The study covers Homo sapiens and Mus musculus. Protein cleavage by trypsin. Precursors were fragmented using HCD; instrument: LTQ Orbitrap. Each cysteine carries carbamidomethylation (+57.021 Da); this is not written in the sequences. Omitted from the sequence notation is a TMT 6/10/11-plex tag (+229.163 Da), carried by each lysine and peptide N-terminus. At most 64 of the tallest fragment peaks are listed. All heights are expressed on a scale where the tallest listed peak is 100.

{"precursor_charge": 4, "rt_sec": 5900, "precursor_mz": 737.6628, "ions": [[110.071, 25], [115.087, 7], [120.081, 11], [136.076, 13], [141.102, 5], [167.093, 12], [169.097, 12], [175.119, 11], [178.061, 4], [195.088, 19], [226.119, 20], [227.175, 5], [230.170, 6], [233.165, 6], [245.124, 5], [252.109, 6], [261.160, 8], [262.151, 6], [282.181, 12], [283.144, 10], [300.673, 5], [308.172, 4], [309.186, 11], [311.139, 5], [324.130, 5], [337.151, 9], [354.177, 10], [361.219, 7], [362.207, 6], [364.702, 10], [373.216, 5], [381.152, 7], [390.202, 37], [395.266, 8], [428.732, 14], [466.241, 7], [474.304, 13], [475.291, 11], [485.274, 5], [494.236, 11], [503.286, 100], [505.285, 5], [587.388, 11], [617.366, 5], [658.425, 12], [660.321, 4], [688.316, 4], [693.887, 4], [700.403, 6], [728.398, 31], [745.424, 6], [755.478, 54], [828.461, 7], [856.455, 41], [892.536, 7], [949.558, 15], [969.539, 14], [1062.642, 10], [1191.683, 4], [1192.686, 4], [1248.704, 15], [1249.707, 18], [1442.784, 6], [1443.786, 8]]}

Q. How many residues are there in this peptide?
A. Its length is 24 residues.

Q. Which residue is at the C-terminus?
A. Arginine (R).

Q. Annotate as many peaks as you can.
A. b2 (503.29); y7 (755.48); b5 (856.46); b1 (390.20); b4 (728.40); immonium H (110.07); internal-PQ (226.12); internal-GH (195.09); y12 M+1 (1249.71); y9 (949.56); y12 (1248.70); b6 (969.54); immonium Y (136.08); y4 (474.30); internal-PA (169.10); internal-PAI (282.18); internal-GH-CO (167.09); y6 (658.43); immonium F (120.08); y5 (587.39); y1 (175.12); internal-PQQ (354.18); y10 (1062.64); internal-FY-CO (283.14); y14 M+1 (1443.79); internal-IF (261.16); internal-PAIL (395.27); a5 (828.46); y8 (892.54); internal-GHGE (381.15); y3 (361.22); whole tag (230.17); y2 (262.15); internal-GHG (252.11); a4 (700.40); y14 (1442.78); internal-IF-CO (233.17); a1 (362.21); internal-II (227.18); b2-H2O (485.27); internal-FY (311.14); internal-HGE (324.13); internal-PA-CO (141.10); y2-NH3 (245.12); y11 M+1 (1192.69); internal-IGH (308.17); y11 (1191.68)

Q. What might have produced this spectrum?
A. CLPQQIIFYIGHGELGHPAILVSR
Confidence in the match: high, 90%
Runners-up: none found

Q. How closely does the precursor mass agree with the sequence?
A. +3.9 ppm, based on a calculated m/z of 737.6599.

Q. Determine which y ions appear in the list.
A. y1, y2, y3, y4, y5, y6, y7, y8, y9, y10, y11, y12 and y14.

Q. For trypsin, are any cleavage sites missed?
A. The peptide contains none.

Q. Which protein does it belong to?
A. GDH/6PGL endoplasmic bifunctional protein (H6pd, Q8CFX1, Mus musculus), residues 390 to 413.